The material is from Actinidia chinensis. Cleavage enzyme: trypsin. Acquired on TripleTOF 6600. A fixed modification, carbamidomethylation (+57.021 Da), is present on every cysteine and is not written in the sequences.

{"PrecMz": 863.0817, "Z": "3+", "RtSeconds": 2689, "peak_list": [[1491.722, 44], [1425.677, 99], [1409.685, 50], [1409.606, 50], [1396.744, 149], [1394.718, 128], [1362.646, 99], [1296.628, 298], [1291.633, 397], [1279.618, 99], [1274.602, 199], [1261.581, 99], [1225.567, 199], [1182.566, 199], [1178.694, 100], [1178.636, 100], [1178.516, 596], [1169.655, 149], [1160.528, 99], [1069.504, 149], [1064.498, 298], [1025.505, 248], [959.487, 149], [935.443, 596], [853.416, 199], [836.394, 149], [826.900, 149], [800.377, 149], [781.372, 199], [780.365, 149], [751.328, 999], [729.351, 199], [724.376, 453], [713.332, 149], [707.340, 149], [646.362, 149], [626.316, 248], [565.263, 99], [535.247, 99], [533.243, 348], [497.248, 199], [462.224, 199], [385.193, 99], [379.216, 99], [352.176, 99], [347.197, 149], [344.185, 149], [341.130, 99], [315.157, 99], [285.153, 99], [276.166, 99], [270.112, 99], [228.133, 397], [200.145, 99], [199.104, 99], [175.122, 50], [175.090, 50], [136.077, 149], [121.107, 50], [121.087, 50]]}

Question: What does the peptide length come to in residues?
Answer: Peptide length = 24 residues.

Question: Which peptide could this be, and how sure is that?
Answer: INPWNVEATAEALNEAISMADAEK (0.99)

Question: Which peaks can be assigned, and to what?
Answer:
751.33,y7
935.44,y9
1178.52,y11
724.38,b6
228.13,b2
1291.63,y12
1064.50,y10
1296.63,b12
1025.51,b9
462.22,y4
497.25,int PWNV
853.42,b7
1225.57,b11
1274.60,y12-NH3
347.20,y3
707.34,b6-NH3
836.39,b7-NH3
1160.53,y11-H2O
1279.62,b12-NH3
1362.65,y13
1409.69,b13
1491.72,y14

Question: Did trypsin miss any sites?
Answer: The peptide contains none.

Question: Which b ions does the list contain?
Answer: b2, b6, b7, b9, b11, b12 and b13.

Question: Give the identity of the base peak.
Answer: Peak m/z 751.328 -> y7: the last 7 residues (SMADAEK), charge 1+.